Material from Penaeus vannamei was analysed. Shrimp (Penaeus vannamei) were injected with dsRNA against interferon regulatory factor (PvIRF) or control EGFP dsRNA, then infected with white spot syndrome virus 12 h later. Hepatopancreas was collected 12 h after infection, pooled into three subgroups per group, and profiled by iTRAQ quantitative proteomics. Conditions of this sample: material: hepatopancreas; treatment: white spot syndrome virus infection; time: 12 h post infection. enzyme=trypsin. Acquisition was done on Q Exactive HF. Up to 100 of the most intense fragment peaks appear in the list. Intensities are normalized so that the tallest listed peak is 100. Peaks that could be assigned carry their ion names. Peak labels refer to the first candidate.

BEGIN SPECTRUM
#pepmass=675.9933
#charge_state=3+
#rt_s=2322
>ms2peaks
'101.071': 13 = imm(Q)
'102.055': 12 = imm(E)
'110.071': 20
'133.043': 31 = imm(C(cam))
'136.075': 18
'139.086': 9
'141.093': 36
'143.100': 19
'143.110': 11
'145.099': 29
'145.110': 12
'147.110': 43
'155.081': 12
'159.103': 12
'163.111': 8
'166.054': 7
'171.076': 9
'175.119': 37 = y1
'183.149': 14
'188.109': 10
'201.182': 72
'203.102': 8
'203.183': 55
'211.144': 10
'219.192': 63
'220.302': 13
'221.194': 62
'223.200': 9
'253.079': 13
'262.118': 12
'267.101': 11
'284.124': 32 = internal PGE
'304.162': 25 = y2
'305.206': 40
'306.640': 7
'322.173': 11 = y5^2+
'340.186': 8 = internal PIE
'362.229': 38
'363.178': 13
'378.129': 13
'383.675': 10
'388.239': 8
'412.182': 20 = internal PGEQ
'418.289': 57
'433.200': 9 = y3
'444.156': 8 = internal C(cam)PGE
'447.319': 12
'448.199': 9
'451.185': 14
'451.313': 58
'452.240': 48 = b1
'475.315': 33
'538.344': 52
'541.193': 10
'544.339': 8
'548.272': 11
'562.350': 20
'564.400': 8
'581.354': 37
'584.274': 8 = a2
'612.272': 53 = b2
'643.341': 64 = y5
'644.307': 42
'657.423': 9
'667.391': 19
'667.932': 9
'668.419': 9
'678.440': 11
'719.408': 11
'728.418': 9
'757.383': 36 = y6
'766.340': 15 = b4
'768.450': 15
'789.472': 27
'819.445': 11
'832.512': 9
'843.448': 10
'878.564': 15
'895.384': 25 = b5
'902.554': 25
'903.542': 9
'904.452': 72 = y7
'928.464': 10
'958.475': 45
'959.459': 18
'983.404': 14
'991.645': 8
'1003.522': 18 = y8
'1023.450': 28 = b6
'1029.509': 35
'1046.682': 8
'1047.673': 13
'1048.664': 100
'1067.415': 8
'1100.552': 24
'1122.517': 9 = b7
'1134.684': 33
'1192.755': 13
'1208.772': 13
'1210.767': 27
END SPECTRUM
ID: (itraq8)-M(ox)C(cam)PGEQVFNPIEER
Estimated confidence: 0.99
Modifications: an iTRAQ 8-plex tag on the N-terminus, oxidation on M1 and carbamidomethylation on C2; Calculated mass: 2024.9603 Da; Matched intensity: 26%; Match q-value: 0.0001; Protein match: Chitin-binding type-2 domain-containing protein (C7M84_001324, A0A3R7MLF6); Protein's organism: Penaeus vannamei; Neutral mass: 2024.958 Da; Cleavage: one end was not made by the enzyme; Order not fixed by the main ion series: P3-G4, P10-I11